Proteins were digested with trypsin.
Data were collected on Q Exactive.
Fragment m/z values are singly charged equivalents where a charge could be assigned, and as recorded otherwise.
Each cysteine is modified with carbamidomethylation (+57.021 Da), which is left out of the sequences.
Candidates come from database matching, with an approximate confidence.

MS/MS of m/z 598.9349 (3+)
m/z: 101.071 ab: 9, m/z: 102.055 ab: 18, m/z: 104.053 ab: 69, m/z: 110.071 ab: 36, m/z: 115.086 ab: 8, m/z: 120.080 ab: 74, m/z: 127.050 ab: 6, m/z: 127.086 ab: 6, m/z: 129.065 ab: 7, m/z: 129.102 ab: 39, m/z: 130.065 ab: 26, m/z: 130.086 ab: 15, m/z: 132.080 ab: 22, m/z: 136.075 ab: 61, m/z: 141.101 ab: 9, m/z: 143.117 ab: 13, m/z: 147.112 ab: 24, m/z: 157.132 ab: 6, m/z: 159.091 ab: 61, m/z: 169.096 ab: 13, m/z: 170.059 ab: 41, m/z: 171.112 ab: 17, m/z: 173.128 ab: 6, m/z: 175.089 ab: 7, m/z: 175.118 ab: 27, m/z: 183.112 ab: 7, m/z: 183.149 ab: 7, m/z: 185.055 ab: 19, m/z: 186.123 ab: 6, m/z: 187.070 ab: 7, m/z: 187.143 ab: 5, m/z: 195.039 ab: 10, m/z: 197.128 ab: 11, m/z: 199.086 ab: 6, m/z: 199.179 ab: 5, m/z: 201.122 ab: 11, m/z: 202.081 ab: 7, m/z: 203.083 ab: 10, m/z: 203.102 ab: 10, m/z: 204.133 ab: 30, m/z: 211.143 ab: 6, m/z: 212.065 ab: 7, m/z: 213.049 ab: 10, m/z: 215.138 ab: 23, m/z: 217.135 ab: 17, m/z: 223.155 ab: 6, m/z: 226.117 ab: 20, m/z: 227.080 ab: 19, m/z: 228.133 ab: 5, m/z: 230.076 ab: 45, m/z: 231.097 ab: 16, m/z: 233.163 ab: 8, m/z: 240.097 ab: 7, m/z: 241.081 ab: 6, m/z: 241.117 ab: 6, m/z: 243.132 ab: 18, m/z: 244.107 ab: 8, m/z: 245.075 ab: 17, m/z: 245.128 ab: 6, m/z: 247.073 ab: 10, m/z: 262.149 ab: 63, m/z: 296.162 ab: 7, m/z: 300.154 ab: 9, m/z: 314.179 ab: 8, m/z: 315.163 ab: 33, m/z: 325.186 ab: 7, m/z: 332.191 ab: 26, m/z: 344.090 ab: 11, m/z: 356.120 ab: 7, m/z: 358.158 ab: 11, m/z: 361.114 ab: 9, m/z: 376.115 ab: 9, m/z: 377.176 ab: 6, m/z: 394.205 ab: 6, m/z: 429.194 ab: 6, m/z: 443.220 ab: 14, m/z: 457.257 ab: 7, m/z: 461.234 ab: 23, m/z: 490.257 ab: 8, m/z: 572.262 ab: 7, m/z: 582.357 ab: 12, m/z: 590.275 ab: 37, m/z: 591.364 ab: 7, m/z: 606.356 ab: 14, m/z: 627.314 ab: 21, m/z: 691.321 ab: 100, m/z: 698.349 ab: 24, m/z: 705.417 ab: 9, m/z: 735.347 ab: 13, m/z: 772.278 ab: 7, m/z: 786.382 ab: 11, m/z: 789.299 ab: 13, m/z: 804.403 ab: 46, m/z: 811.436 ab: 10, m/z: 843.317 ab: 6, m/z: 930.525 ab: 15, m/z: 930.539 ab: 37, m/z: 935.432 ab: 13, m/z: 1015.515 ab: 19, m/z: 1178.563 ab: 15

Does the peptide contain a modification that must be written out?
No, there is none to report.

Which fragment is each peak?
691.32 is y(6)+, 104.05 is Imm-M, 804.40 is y(7)+, 230.08 is b(2)+, 129.10 is y(1)-H2O+, 590.28 is y(5)+, 315.16 is y(3)-NH3+, 204.13 is y(2)+, 332.19 is y(3)+, 147.11 is y(1)+, 461.23 is y(4)+, 102.06 is Imm-E, 130.09 is y(1)-NH3+, 443.22 is y(4)-H2O+, 789.30 is b(7)+, 344.09 is b(3)-NH3+, 358.16 is int(DEL), 213.05 is b(2)-NH3+, 101.07 is Imm-Q, 376.12 is int(MDE), 361.11 is b(3)+, 314.18 is y(3)-H2O+, 202.08 is a(2)+, 212.07 is b(2)-H2O+, 772.28 is b(7)-NH3+, 572.26 is y(5)-H2O+, 843.32 is b(8)-NH3+, 186.12 is y(2)-H2O+, 429.19 is int(DELA)

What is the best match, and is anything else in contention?
DNMDELAAMLTEEQGK (99%)

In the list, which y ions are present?
y1, y2, y3, y4, y5, y6 and y7.

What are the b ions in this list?
b2, b3 and b7.

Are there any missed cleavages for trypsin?
There are none.